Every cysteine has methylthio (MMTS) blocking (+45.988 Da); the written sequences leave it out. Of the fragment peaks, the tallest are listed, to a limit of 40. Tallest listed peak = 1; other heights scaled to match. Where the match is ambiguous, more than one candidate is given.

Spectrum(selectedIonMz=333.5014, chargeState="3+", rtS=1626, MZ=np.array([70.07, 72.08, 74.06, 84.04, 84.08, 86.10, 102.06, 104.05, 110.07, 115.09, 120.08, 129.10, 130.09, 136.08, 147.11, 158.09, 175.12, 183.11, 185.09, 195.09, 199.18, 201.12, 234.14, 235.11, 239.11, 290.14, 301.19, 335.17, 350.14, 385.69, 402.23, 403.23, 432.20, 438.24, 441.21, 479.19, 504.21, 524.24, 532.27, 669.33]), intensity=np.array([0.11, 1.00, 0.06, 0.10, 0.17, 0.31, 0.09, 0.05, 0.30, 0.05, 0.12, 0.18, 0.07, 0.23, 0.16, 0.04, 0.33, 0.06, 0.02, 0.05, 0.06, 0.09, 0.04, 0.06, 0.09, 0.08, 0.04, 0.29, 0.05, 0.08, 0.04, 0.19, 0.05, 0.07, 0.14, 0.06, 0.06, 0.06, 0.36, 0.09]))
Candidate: VETHEIDR
Assignment confidence: 99%
Molecular formula: C41H67N13O16
Calculated monoisotopic mass: 997.4829 Da
Error: -0.5 ppm
Matched intensity: 66%
Bonds covered: 6 of 7
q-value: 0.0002
From protein: 2-(3-amino-3-carboxypropyl)histidine synthase subunit 2 (DPH2, P32461)
Residues: 19-26
Annotation:
y1 175.12
y2 290.14
y3 403.23
y4 532.27
y5 669.33
y5(2+) 335.17
y6(2+) 385.69
y1-NH3 158.09
y7-H2O(2+) 441.21
a2 201.12
int(TH) 239.11
imm(V) 72.08
imm(T) 74.06
imm(E-H2O) 84.04
imm(L/I) 86.10
imm(E) 102.06
imm(H) 110.07

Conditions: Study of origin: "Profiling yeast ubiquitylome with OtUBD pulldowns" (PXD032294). The biological material was derived from Saccharomyces cerevisiae. Recorded for this sample: material: whole cell lysate, affinity pulldown eluate; medium: YPD; time: mid-exponential phase. Enzyme used for proteolysis: trypsin. Spectrometer: Q Exactive.